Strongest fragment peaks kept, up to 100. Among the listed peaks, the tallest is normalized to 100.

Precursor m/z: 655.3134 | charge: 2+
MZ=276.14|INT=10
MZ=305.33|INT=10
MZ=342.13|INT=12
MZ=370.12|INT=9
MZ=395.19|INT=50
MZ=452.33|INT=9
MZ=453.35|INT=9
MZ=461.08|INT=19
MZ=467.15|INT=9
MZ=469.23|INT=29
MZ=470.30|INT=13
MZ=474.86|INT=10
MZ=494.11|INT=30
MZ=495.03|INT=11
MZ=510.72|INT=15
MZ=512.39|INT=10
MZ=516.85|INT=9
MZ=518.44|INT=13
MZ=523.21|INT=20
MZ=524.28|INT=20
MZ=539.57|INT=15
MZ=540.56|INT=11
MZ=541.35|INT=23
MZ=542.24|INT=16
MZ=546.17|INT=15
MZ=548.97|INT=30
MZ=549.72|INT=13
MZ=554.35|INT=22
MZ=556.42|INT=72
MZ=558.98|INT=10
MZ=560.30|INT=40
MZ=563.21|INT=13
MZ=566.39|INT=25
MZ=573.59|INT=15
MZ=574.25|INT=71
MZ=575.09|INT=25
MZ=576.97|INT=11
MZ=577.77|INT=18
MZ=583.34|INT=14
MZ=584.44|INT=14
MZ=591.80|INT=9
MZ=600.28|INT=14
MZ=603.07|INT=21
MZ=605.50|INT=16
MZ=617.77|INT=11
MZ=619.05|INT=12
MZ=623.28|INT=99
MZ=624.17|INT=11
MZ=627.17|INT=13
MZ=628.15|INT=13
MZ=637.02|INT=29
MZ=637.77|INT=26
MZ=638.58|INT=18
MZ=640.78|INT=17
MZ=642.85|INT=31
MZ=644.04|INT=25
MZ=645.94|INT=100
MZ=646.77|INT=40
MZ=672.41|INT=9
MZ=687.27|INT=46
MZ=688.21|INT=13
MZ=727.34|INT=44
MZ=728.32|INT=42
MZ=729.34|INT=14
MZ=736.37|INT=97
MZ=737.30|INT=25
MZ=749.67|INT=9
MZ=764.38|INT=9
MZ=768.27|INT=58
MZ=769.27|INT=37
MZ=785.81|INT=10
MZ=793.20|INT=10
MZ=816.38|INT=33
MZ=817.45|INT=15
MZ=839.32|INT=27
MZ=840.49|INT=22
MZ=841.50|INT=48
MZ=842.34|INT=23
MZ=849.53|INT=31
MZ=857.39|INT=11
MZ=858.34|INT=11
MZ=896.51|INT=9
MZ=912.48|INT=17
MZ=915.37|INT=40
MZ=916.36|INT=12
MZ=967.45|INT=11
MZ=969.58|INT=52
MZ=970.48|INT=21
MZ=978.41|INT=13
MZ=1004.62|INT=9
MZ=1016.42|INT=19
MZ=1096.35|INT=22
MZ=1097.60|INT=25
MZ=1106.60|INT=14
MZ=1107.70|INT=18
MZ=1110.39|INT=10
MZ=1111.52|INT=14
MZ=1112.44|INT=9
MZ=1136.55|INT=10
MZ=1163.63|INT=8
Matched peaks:
- 395.19: y3
- 494.11: y4
- 623.28: y5
- 736.37: y6
- 849.53: y7
- 978.41: y8
- 461.08: b4
- 574.25: b5
- 687.27: b6
- 816.38: b7
- 915.37: b8
- 1016.42: b9
- 276.14: y2-H2O
- 495.03: y4 M+1
- 575.09: b5 M+1
- 624.17: y5 M+1
- 688.21: b6 M+1
- 737.30: y6 M+1
- 817.45: b7 M+1
- 916.36: b8 M+1
Best hit: SDEEIIEVTM[+15.9949]K
Probability correct: 99%
Other contenders: none close
Modified residues: oxidation on M10
Precursor error: +0.3 ppm
Explained intensity: 30%
Bonds covered: 7 of 10
Protein: Phytoene dehydrogenase (KP509_08G066500, A0A8T2UH88)
Location: 453-463
Residues the ladder does not order: S1-E3, M10-K11

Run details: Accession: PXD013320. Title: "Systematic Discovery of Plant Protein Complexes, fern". Sampled organism(s): Ceratopteris richardii. The sample: run type: fraction series; material: frond extract; extract: native extract, size exclusion chromatography. Proteins were cut into peptides with trypsin. Spectra from Orbitrap Fusion. The fragment scans are low resolution (about ±0.5 m/z).